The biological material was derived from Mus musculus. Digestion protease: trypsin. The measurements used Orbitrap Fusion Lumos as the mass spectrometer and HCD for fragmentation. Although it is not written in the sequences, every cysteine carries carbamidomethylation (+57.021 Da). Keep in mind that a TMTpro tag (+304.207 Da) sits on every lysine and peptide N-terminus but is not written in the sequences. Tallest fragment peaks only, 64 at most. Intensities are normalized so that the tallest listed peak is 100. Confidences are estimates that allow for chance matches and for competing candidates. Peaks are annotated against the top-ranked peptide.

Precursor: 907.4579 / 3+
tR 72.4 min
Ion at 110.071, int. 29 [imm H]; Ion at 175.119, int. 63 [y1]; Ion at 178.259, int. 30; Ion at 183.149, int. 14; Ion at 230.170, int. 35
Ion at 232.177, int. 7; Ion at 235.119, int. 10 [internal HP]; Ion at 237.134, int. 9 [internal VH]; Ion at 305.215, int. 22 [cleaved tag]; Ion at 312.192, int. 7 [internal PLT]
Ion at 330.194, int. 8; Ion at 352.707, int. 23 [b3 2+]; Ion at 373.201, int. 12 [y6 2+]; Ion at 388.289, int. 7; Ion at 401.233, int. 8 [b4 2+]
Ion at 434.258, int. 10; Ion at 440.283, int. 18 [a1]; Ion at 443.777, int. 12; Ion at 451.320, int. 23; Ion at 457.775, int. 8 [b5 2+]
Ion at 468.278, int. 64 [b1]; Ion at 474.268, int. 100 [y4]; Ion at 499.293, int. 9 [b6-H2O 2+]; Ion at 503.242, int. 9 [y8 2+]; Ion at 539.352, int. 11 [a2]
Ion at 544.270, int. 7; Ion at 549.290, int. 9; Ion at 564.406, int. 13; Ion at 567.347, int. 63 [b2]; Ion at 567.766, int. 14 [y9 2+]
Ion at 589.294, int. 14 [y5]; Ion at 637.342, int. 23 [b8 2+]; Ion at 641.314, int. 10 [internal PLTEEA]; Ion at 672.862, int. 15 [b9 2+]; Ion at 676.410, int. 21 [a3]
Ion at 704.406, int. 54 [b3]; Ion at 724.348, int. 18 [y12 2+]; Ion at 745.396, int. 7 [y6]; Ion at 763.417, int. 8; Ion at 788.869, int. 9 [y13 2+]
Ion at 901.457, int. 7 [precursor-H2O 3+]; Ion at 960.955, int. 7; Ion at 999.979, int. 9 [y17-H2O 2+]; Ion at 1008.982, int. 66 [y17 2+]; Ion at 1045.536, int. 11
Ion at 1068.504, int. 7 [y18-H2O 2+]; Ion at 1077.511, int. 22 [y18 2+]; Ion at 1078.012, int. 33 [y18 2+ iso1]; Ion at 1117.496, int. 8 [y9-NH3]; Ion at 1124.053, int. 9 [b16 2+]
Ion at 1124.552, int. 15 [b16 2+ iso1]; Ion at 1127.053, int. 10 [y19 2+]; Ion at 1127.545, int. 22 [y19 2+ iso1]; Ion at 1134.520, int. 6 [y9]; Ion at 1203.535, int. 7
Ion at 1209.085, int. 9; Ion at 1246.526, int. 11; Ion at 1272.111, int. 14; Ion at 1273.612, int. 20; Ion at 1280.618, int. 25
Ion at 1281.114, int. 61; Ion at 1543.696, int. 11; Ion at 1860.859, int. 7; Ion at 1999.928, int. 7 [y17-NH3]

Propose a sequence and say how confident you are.
YVHPLTEEAIEEMERDGLER (confidence 99%)

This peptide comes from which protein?
Ferrochelatase, mitochondrial (Fech, P22315), residues 164 to 183.

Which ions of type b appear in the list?
b1, b2, b3, b4, b5, b8, b9 and b16.

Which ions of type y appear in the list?
y1, y4, y5, y6, y8, y9, y12, y13, y17, y18 and y19.